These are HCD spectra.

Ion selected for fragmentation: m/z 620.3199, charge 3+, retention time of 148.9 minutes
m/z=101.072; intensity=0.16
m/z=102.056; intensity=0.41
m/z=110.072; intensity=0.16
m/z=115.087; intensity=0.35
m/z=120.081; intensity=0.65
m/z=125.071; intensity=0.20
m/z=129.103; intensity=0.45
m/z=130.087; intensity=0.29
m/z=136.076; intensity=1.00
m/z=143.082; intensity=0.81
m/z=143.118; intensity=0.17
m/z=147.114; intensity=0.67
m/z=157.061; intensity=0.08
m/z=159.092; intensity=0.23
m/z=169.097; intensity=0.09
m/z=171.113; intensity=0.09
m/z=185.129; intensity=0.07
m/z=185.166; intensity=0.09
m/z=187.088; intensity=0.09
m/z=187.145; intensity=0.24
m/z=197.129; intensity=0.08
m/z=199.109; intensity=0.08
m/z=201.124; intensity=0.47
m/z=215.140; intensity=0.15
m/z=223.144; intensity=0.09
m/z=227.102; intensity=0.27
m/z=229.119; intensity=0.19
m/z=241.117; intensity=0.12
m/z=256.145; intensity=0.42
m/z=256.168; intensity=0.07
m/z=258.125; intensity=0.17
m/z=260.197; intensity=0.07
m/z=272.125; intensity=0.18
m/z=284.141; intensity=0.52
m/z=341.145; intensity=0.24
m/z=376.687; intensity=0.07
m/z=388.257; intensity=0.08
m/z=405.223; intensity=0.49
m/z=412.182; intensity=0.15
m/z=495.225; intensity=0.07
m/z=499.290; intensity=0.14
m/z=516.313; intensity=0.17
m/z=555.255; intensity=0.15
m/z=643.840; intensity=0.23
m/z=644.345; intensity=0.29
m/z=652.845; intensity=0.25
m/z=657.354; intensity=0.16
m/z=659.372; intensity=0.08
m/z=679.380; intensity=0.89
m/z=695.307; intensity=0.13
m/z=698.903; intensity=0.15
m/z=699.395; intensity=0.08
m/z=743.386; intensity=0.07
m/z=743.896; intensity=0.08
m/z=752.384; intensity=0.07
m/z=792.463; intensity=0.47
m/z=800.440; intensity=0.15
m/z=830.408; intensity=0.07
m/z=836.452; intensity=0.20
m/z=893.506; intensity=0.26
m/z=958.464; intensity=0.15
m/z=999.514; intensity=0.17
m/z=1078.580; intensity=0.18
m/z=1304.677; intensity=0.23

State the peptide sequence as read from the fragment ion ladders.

The neutral mass is 1857.938 Da for the 3+ precursor at m/z 620.3199.

y ladder, read from the C-terminal end, beginning with water plus a proton (19.018):
y1 147.114: +128.096 = K
y2 260.197: +113.083 = L/I
y3 388.257: +128.060 = Q
y4 516.313: +128.056 = Q
y5 679.380: +163.067 = Y
y6 792.463: +113.083 = L/I
y7 893.506: +101.043 = T
y9 1078.580: +185.074 = a gap that fits A + N, or G + Q (order open)
y11 1304.677: +226.097 = a gap that fits E + P (order open)
Remainder from the last y ion to MH+: 554.27 = a stretch that the mass alone does not identify

b-ion ladder, read starting at the N-terminus, from a single proton (1.007):
b2 143.082: +142.075 = a mass that would fit A + A
b3 272.125: +129.043 = E
b5 555.255: +283.130 = a gap that fits P + W (order open)

These singly charged ions give only part of the sequence: {142.075}E{283.130}{226.097}{185.074}TLYQQLK. I and L are not distinguished.

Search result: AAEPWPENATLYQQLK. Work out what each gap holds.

AA weighs 142.074, for the gap of 142.075.
PW weighs 283.132, for the gap of 283.130.
PE weighs 226.095, for the gap of 226.097.
NA weighs 185.080, for the gap of 185.074.
Calculated mass 1857.926 Da; observed 1857.938 Da.

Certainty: secure
Ion assignments:
| m/z | ion |
|---|---|
| 101.072 | imm Q |
| 102.056 | imm E |
| 115.087 | a2 |
| 125.071 | b2-H2O |
| 129.103 | y1-H2O |
| 130.087 | y1-NH3 |
| 136.076 | imm Y |
| 143.082 | b2 |
| 147.114 | y1 |
| 159.092 | imm W |
| 187.145 | internal TL-CO |
| 197.129 | internal TL-H2O |
| 199.109 | internal EP-CO |
| 215.140 | internal TL |
| 227.102 | internal EP |
| 256.145 | internal PW-CO |
| 260.197 | y2 |
| 272.125 | b3 |
| 284.141 | internal PW |
| 341.145 | internal PEN |
| 388.257 | y3 |
| 412.182 | internal PENA |
| 499.290 | y4-NH3 |
| 516.313 | y4 |
| 555.255 | b5 |
| 643.840 | y11-H2O++ |
| 644.345 | y11-H2O++ M+1 |
| 652.845 | y11++ |
| 679.380 | y5 |
| 792.463 | y6 |
| 893.506 | y7 |
| 1078.580 | y9 |
| 1304.677 | y11 |